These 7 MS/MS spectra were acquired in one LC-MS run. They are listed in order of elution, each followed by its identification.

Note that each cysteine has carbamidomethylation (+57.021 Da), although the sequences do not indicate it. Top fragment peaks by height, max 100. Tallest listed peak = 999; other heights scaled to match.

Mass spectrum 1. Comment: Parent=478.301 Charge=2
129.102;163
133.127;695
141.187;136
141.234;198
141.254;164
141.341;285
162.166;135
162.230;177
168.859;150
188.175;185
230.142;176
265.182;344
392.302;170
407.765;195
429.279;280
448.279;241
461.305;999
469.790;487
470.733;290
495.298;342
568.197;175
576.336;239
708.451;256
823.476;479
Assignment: K[Label:2H(4)]DK[Label:2H(4)]DPVNK[Label:2H(4)]
Reliability: 0.99
Alternatives: -
Peak labels:
| m/z | ion |
|---|---|
| 265.182 | y2 |
| 461.305 | y4 |
| 576.336 | y5 |
| 708.451 | y6 |
| 823.476 | y7 |
| 495.298 | b4 |
| 133.127 | y1-H2O |
| 230.142 | b2-H2O |
| 469.790 | p-NH3 2+ |

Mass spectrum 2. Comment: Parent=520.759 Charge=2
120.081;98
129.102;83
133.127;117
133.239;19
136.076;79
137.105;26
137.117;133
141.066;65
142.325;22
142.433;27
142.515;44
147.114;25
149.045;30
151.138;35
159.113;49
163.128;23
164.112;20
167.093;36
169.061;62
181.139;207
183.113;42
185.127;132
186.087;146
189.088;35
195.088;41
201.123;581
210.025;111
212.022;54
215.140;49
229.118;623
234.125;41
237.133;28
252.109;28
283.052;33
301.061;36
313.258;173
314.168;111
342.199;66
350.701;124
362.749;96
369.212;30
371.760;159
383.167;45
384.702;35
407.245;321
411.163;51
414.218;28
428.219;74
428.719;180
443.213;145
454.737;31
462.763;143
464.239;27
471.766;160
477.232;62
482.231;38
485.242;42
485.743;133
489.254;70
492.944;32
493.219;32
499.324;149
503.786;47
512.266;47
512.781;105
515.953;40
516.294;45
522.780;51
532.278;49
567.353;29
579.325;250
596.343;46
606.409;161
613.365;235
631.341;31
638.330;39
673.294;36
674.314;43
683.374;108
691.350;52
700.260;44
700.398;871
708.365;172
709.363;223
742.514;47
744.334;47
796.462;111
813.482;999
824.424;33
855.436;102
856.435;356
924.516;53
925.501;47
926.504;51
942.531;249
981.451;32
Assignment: ANFEK[Label:13C(6)15N(2)]EER[Label:13C(6)15N(4)]
Reliability: 0.90
Alternatives: -
Peak labels:
| m/z | ion |
|---|---|
| 185.127 | y1 |
| 314.168 | y2 |
| 443.213 | y3 |
| 579.325 | y4 |
| 708.365 | y5 |
| 855.436 | y6 |
| 428.219 | y6 2+ |
| 485.242 | y7 2+ |
| 186.087 | b2 |
| 691.350 | y5-NH3 |
| 169.061 | b2-NH3 |
| 120.081 | Imm-F |

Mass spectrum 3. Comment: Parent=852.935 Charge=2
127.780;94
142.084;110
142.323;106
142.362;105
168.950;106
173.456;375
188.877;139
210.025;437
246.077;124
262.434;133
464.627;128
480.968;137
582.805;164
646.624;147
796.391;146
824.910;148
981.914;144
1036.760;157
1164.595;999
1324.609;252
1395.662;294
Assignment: LPVACPNQCGVGTVAR[Label:13C(6)]
Reliability: 0.90
Alternatives: -
Peak labels:
| m/z | ion |
|---|---|
| 1164.595 | y11 |
| 582.805 | y11 2+ |
| 1324.609 | y12 |
| 1395.662 | y13 |
| 796.391 | y15 2+ |

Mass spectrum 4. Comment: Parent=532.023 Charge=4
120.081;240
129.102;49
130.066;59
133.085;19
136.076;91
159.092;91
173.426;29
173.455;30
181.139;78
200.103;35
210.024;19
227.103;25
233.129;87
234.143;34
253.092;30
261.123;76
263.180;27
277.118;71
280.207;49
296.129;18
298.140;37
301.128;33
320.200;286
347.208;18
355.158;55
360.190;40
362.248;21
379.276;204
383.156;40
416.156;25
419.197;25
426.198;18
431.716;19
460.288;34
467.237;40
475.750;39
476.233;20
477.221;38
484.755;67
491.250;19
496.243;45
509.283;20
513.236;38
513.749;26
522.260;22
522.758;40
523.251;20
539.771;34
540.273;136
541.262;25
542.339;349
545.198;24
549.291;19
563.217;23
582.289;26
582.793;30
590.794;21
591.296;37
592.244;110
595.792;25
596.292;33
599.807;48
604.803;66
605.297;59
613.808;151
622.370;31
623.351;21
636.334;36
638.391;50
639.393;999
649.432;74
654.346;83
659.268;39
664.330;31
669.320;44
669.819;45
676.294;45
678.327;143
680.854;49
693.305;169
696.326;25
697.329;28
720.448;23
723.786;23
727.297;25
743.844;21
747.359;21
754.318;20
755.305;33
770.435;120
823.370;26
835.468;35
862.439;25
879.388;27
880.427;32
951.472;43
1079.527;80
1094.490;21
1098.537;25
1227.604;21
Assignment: EK[Label:2H(4)]DR[Label:13C(6)]DPEAQFEMPYVVR[Label:13C(6)]
Reliability: 0.99
Alternatives: -
Peak labels:
| m/z | ion |
|---|---|
| 181.139 | y1 |
| 280.207 | y2 |
| 379.276 | y3 |
| 542.339 | y4 |
| 639.393 | y5 |
| 320.200 | y5 2+ |
| 770.435 | y6 |
| 654.346 | b5 |
| 951.472 | b8 |
| 1079.527 | b9 |
| 540.273 | b9 2+ |
| 613.808 | b10 2+ |
| 678.327 | b11 2+ |
| 743.844 | b12 2+ |
| 263.180 | y2-NH3 |
| 362.248 | y3-NH3 |
| 622.370 | y5-NH3 |
| 636.334 | b5-H2O |
| 862.439 | b7-H2O |
| 431.716 | b7-H2O 2+ |
| 467.237 | b8-H2O 2+ |
| 604.803 | b10-H2O 2+ |
| 605.297 | b10-NH3 2+ |
| 669.320 | b11-H2O 2+ |
| 669.819 | b11-NH3 2+ |
| 200.103 | internal-AQ |
| 227.103 | internal-PE |
| 233.129 | internal-PY-CO |
| 261.123 | internal-PY |
| 277.118 | internal-FE |
| 298.140 | internal-PEA |
| 360.190 | internal-PYV |
| 426.198 | internal-PEAQ |
| 120.081 | Imm-F |
| 136.076 | Imm-Y |

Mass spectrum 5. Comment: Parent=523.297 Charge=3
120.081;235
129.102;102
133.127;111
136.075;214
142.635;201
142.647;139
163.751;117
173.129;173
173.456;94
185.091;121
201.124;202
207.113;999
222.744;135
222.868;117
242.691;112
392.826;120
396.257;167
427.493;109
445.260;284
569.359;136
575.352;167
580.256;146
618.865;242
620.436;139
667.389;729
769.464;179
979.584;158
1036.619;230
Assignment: SFPSLGDLMSHLK[Label:2H(4)]K[Label:2H(4)]
Reliability: 0.90
Alternatives: -
Peak labels:
| m/z | ion |
|---|---|
| 620.436 | y5 |
| 979.584 | y8 |
| 1036.619 | y9 |
| 575.352 | y10 2+ |
| 618.865 | y11 2+ |
| 667.389 | y12 2+ |
| 133.127 | y1-H2O |
| 207.113 | a2 |
| 173.129 | internal-SL-CO |
| 185.091 | internal-PS |
| 201.124 | internal-SL |
| 120.081 | Imm-F |

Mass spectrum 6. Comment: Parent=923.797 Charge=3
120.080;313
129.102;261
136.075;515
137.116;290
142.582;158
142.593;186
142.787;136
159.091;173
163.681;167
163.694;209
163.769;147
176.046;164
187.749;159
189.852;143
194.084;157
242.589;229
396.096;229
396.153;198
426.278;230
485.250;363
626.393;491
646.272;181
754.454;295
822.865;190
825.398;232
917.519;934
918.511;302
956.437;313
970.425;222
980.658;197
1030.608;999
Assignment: LK[Label:13C(6)15N(2)]EEDMAMNAQQDNILYQTVTGLK[Label:13C(6)15N(2)]
Reliability: 0.90
Alternatives: -
Peak labels:
| m/z | ion |
|---|---|
| 426.278 | y4 |
| 626.393 | y6 |
| 754.454 | y7 |
| 917.519 | y8 |
| 1030.608 | y9 |
| 825.398 | b7 |
| 956.437 | b8 |
| 137.116 | y1-H2O |
| 136.075 | Imm-Y |

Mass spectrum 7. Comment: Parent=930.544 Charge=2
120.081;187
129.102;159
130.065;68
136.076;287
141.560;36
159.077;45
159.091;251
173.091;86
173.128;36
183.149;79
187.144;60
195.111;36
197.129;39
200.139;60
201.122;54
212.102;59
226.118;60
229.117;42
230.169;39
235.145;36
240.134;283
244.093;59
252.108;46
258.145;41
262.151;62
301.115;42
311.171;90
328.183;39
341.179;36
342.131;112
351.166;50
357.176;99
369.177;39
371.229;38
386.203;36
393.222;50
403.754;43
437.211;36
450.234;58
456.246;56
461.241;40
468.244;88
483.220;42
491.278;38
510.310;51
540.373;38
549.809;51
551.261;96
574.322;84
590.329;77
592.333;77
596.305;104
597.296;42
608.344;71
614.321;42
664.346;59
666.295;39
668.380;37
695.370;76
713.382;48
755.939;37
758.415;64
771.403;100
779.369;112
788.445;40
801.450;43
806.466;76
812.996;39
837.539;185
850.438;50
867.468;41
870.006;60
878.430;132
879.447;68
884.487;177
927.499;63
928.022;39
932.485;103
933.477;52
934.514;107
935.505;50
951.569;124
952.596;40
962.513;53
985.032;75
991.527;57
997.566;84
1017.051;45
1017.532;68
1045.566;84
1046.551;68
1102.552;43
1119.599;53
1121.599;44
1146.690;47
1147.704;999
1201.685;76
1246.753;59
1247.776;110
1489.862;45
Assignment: GTVLDQVPVNPSLYLIK[Label:2H(4)]
Reliability: 0.99
Alternatives: -
Peak labels:
| m/z | ion |
|---|---|
| 540.373 | y4 |
| 837.539 | y7 |
| 1147.704 | y10 |
| 1489.862 | y13 |
| 159.077 | b2 |
| 258.145 | b3 |
| 371.229 | b4 |
| 614.321 | b6 |
| 713.382 | b7 |
| 240.134 | b3-H2O |
| 468.244 | b5-H2O |
| 596.305 | b6-H2O |
| 597.296 | b6-NH3 |
| 695.370 | b7-H2O |
| 311.171 | internal-PVN |
| 357.176 | internal-LDQ |
| 456.246 | internal-VLDQ |
| 461.241 | internal-PSLY |
| 574.322 | internal-PSLYL |
| 608.344 | internal-PVNPSL |
| 136.076 | Imm-Y |

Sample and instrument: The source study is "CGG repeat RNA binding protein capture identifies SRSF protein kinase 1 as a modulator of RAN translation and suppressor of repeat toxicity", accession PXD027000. The sample under study is from Homo sapiens. Triplex SILAC HEK293T, PP7-tagged RNA baits captured with PCP-3xFLAG on M2 FLAG beads; on-bead DTT reduction and trypsin digestion; 50 cm PepMap C18 nano-LC, 180 min gradient; Orbitrap Fusion. Protein digestion was performed with trypsin. The mass spectrometer used was Orbitrap Fusion, with HCD as the fragmentation method.